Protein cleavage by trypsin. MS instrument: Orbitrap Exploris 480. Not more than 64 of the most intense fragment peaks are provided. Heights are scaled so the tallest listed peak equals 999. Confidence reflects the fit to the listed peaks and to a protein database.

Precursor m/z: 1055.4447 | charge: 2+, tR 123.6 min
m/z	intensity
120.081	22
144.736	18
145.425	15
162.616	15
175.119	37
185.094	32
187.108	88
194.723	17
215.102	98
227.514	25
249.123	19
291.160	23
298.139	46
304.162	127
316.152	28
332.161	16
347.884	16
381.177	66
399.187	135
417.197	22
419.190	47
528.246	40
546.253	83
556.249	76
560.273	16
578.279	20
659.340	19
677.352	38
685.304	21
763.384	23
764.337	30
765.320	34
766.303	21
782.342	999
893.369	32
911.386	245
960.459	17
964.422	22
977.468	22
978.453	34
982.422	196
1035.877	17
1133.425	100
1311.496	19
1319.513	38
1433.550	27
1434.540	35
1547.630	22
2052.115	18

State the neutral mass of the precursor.
2108.875 Da, calculated as (m/z − 1.00728) × 2.

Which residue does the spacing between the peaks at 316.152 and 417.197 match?
The residue matching the gap of 101.045 is threonine (T), residue mass 101.048.

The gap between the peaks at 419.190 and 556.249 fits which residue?
A gap of 137.059 fits histidine (H), residue mass 137.059.

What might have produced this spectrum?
{"DVTTFLNWC(+47.98)AEPEHDER": "strong"}

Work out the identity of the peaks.
782.342 [y(6)], 911.386 [y(7)], 982.422 [y(8)], 399.187 [b(4)-H2O], 304.162 [y(2)], 1133.425 [y(9)], 215.102 [b(2)], 187.108 [a(2)], 546.253 [b(5)-H2O], 556.249 [y(4)], 419.190 [y(3)], 298.139 [b(3)-H2O], 1319.513 [y(10)], 677.352 [b(6)], 175.119 [y(1)], 765.320 [y(6)-NH3], 893.369 [y(7)-H2O], 764.337 [y(6)-H2O], 316.152 [b(3)], 1433.550 [y(11)], 417.197 [b(4)], 120.081 [immonium F], 964.422 [y(8)-H2O], 977.468 [b(8)], 659.340 [b(6)-H2O], 249.123 [internal TF], 960.459 [b(8)-NH3]

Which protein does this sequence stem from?
Cytochrome c1, heme protein, mitochondrial (CYT1, P07143), residues 250 to 266.

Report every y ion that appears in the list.
y1, y2, y3, y4, y6, y7, y8, y9, y10 and y11.

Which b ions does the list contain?
b2, b3, b4, b6 and b8.

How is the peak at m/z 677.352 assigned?
Ion b(6) is the peak at m/z 677.352: the first 6 residues (DVTTFL), charge 1+.